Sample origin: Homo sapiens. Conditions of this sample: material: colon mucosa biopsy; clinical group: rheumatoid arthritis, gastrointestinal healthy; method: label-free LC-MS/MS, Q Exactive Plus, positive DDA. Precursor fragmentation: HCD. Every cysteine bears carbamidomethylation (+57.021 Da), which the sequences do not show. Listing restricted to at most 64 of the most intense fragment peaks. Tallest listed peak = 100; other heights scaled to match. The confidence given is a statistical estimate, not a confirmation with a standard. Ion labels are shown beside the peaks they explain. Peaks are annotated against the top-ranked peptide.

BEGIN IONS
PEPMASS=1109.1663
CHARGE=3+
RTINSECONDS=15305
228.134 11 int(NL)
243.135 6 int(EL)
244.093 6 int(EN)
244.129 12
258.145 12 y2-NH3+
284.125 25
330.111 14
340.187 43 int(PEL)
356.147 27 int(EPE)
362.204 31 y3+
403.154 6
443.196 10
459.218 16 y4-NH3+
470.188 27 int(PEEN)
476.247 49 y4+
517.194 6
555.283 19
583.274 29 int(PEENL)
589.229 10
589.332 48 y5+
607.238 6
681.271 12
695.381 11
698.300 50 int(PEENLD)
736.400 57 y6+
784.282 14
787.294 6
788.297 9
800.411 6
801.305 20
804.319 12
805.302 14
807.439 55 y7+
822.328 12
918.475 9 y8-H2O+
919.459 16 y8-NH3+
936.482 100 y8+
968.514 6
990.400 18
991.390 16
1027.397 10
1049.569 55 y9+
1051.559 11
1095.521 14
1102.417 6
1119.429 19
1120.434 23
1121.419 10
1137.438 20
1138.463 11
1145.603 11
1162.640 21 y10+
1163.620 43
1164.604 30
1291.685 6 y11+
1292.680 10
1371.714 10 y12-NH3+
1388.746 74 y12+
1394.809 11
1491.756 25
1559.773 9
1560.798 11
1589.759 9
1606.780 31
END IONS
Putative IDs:
#1 FTDADNTWEPEENLDCPELIEAFLNSQK, high
Modifications: only the fixed ones
Chemical formula: C145H213N35O53S
Theoretical neutral mass: 3324.4769 Da
Precursor error: +0.1 ppm
Explained intensity: 57%
Bonds covered: 10 of 27
Organism: Homo sapiens
Measured neutral mass: 3324.477 Da
Order not fixed by the main ion series: F1-C16, S26-K28